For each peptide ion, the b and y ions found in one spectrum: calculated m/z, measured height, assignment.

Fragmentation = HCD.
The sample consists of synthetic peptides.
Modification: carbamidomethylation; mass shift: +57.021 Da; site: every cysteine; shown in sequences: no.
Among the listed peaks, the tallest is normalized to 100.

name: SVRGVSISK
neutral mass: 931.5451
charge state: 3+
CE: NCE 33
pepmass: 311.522
[147.113, 53%] y1
[172.108, 3%] b3²⁺
[187.108, 5%] b2
[234.145, 100%] y2
[343.209, 18%] b3
[347.229, 7%] y3
[373.730, 7%] y7²⁺
[400.230, 37%] b4
[423.264, 7%] y8²⁺
[434.261, 12%] y4
[499.299, 22%] b5
[586.331, 11%] b6

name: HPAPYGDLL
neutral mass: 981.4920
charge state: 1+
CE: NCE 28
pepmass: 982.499
[235.119, 20%] b2
[306.156, 16%] b3
[566.272, 3%] b5
[580.298, 2%] y5
[623.294, 2%] b6
[677.350, 100%] y6
[738.321, 8%] b7
[748.388, 58%] y7
[845.440, 41%] y8
[851.405, 9%] b8

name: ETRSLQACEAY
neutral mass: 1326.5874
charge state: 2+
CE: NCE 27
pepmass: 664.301
[182.081, 82%] y1
[231.098, 2%] b2
[253.118, 57%] y2
[358.190, 5%] b6²⁺
[382.161, 9%] y3
[387.199, 8%] b3
[393.709, 15%] b7²⁺
[473.724, 23%] b8²⁺
[474.231, 11%] b4
[538.245, 45%] b9²⁺
[542.192, 15%] y4
[573.764, 18%] b10²⁺
[587.315, 21%] b5
[613.229, 6%] y5
[715.373, 76%] b6
[786.410, 92%] b7
[946.441, 57%] b8
[1075.484, 100%] b9
[1097.504, 4%] y9
[1146.521, 55%] b10